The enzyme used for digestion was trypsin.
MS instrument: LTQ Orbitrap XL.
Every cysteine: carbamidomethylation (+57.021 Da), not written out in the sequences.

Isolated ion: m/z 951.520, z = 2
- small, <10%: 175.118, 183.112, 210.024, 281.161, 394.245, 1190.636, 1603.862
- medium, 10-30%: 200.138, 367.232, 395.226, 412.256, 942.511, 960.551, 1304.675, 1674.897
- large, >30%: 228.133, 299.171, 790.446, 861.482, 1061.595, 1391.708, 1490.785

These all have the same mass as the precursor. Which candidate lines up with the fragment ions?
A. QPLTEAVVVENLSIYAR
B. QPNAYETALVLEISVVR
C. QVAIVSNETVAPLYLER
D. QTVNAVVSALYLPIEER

It's C: QVAIVSNETVAPLYLER.

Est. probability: 99%
Ions assigned: 175.118 [y_1] | 200.138 [a_2] | 228.133 [b_2] | 281.161 [b_3-18] | 299.171 [b_3] | 394.245 [b_4-18] | 395.226 [b_4-17] | 412.256 [b_4] | 790.446 [y_6] | 861.482 [y_7] | 942.511 [precursor-18(2+)] | 960.551 [y_8] | 1061.595 [y_9] | 1190.636 [y_10] | 1304.675 [y_11] | 1391.708 [y_12] | 1490.785 [y_13] | 1603.862 [y_14] | 1674.897 [y_15]